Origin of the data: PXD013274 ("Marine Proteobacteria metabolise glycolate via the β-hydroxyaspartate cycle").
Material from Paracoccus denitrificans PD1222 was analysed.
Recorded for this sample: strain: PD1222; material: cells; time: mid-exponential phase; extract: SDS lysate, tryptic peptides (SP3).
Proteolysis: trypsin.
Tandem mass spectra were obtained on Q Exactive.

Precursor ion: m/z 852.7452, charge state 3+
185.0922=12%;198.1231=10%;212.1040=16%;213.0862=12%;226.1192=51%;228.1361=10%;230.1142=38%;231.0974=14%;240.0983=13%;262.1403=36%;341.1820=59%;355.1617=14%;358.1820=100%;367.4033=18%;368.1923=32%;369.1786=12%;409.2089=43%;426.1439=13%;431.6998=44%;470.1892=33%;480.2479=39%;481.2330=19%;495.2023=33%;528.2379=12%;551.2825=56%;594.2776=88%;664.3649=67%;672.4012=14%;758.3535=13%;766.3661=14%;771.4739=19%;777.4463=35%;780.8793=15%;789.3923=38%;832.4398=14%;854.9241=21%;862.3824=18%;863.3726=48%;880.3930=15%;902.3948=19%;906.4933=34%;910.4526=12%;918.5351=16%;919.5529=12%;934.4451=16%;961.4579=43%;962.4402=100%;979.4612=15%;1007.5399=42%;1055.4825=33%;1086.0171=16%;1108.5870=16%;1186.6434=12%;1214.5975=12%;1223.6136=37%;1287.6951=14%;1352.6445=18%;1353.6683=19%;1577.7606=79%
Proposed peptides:
1. QTGVPMHEVPQEDTTEIIAAFDK [high]
Calculated mass: 2555.2214 Da
Precursor error: -3.0 ppm
Backbone bonds with an ion: 16 of 22
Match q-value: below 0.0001
Taxon: Paracoccus denitrificans
Observed mass: 2555.214 Da
Order taken from the database: G3-V4, P5-E8, P10-Q11, D22-K23
Matched peaks: y2 at 262.14 | y3 at 409.21 | y4 at 480.25 | y5 at 551.28 | y6 at 664.36 | y7 at 777.45 | y8 at 906.49 | y9 at 1007.54 | y10 at 1108.59 | y11 at 1223.61 | y12 at 1352.64 | y14 at 1577.76 | y14²⁺ at 789.39 | y19²⁺ at 1086.02 | y22²⁺ at 1214.60 | b2 at 230.11 | b8 at 880.39 | b9 at 979.46 | y14-NH3²⁺ at 780.88 | b2-H2O at 212.10 | b2-NH3 at 213.09 | b4-H2O at 368.19 | b4-NH3 at 369.18 | b8-H2O at 862.38 | b8-NH3 at 863.37 | b8-H2O²⁺ at 431.70 | b9-H2O at 961.46 | b9-NH3 at 962.44 | b9-H2O²⁺ at 481.23 | b11-NH3²⁺ at 594.28 | int. PQ-CO at 198.12 | int. PQ at 226.12 | int. TE at 231.10 | int. PQE at 355.16 | int. PQED at 470.19 | int. PMHE at 495.20